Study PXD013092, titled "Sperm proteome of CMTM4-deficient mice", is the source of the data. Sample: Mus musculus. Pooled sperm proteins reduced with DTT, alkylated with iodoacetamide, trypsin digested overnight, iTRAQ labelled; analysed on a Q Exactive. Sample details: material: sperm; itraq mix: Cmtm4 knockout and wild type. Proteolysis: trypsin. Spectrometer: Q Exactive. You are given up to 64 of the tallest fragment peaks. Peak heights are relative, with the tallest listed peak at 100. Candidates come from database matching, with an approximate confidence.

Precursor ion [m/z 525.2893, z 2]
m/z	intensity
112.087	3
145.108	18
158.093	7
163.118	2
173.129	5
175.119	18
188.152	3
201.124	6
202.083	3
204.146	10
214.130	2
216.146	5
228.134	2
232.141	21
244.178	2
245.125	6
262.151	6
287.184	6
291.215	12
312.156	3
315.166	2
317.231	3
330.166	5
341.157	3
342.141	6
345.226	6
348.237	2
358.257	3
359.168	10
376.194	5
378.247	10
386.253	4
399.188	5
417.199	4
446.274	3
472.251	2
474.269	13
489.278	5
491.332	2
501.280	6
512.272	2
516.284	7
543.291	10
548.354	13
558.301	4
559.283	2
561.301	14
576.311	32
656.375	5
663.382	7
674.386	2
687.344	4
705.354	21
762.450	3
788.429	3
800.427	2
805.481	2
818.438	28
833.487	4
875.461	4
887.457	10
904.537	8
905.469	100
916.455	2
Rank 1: (itraq4)-SLESINSR (99%)
PTMs: an iTRAQ 4-plex tag on the N-terminus
Precursor mass error: +0.5 ppm
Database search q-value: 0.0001
Taxon: Mus musculus
Measured neutral mass: 1048.564 Da
Peak assignments:
112.087	3	imm. R-NH3
145.108	18	tag ion
158.093	7	y1-NH3
163.118	2	?
173.129	5	SI-CO internal
175.119	18	y1
188.152	3	?
201.124	6	SI internal
202.083	3	NS internal
204.146	10	a1
214.130	2	?
216.146	5	?
228.134	2	IN internal
232.141	21	b1
244.178	2	?
245.125	6	y2-NH3
262.151	6	y2
287.184	6	?
291.215	12	?
312.156	3	LES-H2O internal
315.166	2	SIN internal
317.231	3	a2
330.166	5	LES internal
341.157	3	?
342.141	6	?
345.226	6	b2
348.237	2	?
358.257	3	?
359.168	10	y3-NH3
376.194	5	y3
378.247	10	?
386.253	4	?
399.188	5	?
417.199	4	?
446.274	3	a3
472.251	2	y4-NH3
474.269	13	b3
489.278	5	y4
491.332	2	?
501.280	6	?
512.272	2	?
516.284	7	precursor-H2O++
543.291	10	b4-H2O
548.354	13	?
558.301	4	y5-H2O
559.283	2	y5-NH3
561.301	14	b4
576.311	32	y5
656.375	5	b5-H2O
663.382	7	?
674.386	2	b5
687.344	4	y6-H2O
705.354	21	y6
762.450	3	?
788.429	3	b6
800.427	2	y7-H2O
805.481	2	?
818.438	28	y7
833.487	4	?
875.461	4	b7
887.457	10	?
904.537	8	?
905.469	100	?
916.455	2	?